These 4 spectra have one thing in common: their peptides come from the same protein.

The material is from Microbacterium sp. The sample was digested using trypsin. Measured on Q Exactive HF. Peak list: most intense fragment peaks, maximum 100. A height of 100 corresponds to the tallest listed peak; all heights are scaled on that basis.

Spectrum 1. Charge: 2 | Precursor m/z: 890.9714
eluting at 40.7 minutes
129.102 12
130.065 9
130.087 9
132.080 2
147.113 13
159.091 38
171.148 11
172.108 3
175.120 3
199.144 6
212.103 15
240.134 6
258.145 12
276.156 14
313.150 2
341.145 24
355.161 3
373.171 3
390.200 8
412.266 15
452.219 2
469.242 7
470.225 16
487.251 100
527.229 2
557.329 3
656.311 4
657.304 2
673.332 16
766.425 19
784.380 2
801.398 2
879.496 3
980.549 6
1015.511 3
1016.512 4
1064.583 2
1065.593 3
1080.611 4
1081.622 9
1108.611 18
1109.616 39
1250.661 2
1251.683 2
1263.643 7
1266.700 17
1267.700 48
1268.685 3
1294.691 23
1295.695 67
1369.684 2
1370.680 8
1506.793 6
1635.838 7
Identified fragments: 147.113 y1+ +K, 276.156 y2+ +E, 390.200 y3+ +N, 487.251 y4+ +P, 673.332 y5+ +W, 801.398 y6+ +Q, 1015.511 y8+ +IT, 1369.684 y12+, 199.144 b2+ +VV, 412.266 b4+ +GR, 766.425 b8+, 879.496 b9+ +I, 980.549 b10+ +T, 1108.611 b11+ +Q, 1294.691 b12+ +W, 129.102 y1-H2O+, 130.087 y1-NH3+, 258.145 y2-H2O+, 373.171 y3-NH3+, 469.242 y4-H2O+, 470.225 y4-NH3+, 656.311 y5-NH3+, 171.148 a2+, 1080.611 a11+, 1266.700 a12+, 212.103 int PN, 240.134 int PAA, 341.145 int PNE, 355.161 int PAAD, 527.229 int WPNE, 159.091 immonium W
Assignment: VVGRPAADITQWPNEK, probability 99%

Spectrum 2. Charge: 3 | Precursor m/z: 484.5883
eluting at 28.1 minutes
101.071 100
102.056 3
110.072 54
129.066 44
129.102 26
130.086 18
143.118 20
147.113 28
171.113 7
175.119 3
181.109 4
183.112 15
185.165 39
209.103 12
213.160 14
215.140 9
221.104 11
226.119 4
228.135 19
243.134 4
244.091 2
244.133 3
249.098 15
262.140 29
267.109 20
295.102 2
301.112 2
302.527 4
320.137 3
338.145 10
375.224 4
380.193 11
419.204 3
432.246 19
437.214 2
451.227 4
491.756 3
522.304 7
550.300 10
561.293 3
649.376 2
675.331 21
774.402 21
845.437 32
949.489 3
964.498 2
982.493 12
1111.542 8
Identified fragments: 147.113 y1+ +K, 262.140 y2+ +D, 375.224 y3+ +L, 432.246 y4+ +G, 561.293 y5+ +E, 675.331 y6+ +N, 774.402 y7+ +V, 845.437 y8+ +A, 982.493 y9+ +H, 491.756 y9++, 1111.542 y10+ +E, 129.066 b2+ +GA, 228.135 b3+ +V, 129.102 y1-H2O+, 130.086 y1-NH3+, 244.133 y2-H2O+, 101.071 a2+, 143.118 int AV-CO, 171.113 int AV, 181.109 int HA-CO, 185.165 int VI-CO, 209.103 int HA, 213.160 int VI, 215.140 int IE-CO, 243.134 int IE, 244.091 int NE, 249.098 int EH-H2O, 267.109 int EH, 320.137 int EHA-H2O, 338.145 int EHA, 380.193 int IEH, 437.214 int EHAV, 102.056 immonium E, 110.072 immonium H
Assignment: GAVIEHAVNEGLDK, probability 99%

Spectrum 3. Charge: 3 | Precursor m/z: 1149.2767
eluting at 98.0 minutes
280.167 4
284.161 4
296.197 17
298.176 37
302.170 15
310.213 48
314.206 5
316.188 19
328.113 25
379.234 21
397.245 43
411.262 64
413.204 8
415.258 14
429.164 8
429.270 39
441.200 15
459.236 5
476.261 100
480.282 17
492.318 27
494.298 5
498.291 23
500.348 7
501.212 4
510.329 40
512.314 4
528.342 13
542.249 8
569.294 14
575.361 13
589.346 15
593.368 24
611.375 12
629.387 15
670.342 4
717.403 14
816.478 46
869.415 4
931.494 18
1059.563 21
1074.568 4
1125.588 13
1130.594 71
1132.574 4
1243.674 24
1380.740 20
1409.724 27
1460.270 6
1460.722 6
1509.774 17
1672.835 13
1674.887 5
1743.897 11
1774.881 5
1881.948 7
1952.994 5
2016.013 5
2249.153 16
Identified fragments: 476.261 y4+, 589.346 y5+ +I, 717.403 y6+ +Q, 816.478 y7+ +V, 931.494 y8+ +D, 1059.563 y9+ +Q, 1130.594 y10+ +A, 1243.674 y11+ +I, 1380.740 y12+ +H, 1509.774 y13+ +E, 1672.835 y14+ +Y, 1743.897 y15+ +A, 2249.153 y20+, 429.270 b4+, 528.342 b5+ +V, 629.387 b6+ +T, 459.236 y4-NH3+, 310.213 b3-H2O+, 411.262 b4-H2O+, 510.329 b5-H2O+, 611.375 b6-H2O+, 280.167 int VTP-H2O, 284.161 int TVT-H2O, 296.197 int ITV-H2O, 298.176 int VTP, 302.170 int TVT, 314.206 int ITV, 316.188 int TIT, 328.113 int PDD, 413.204 int VTPD, 415.258 int TITV, 429.164 int TPDD, 441.200 int PDDL, 501.212 int HAYE, 569.294 int PDDLK
Assignment: LTITVTPDDLKPSIAHAYEHIAQDVQIPGFR, probability 99%

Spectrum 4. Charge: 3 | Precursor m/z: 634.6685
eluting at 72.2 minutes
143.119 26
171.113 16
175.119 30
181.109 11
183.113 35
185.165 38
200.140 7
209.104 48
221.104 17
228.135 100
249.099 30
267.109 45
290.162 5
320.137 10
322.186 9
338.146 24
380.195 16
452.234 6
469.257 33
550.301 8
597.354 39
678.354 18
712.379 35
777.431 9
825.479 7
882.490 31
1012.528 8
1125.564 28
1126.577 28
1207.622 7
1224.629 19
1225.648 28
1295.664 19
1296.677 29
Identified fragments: 175.119 y1+ +R, 322.186 y2+ +F, 469.257 y3+ +F, 597.354 y4+ +K, 712.379 y5+ +D, 882.490 y7+ +GL, 1125.564 y9+ +NE, 1224.629 y10+ +V, 1295.664 y11+ +A, 228.135 b3+ +GAV, 678.354 b7+, 777.431 b8+ +V, 452.234 y3-NH3+, 1207.622 y10-NH3+, 200.140 a3+, 143.119 int AV-CO, 171.113 int AV, 181.109 int HA-CO, 209.104 int HA, 249.099 int EH-H2O, 267.109 int EH, 320.137 int EHA-H2O, 338.146 int EHA, 380.195 int IEH, 1126.577 y9+ 13C, 1296.677 y11+ 13C
Assignment: GAVIEHAVNEGLDKFFR, probability 99%

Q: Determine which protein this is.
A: Trigger factor (tig, A0AAD3X5Z6, Microbacterium maritypicum).

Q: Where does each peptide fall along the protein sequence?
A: LTITVTPDDLKPSIAHAYEHIAQDVQIPGFR (16-46), GAVIEHAVNEGLDK (62-75), GAVIEHAVNEGLDKFFR (62-78), VVGRPAADITQWPNEK (88-103).

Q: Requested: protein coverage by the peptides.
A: 13%, that is 64 of 489 residues.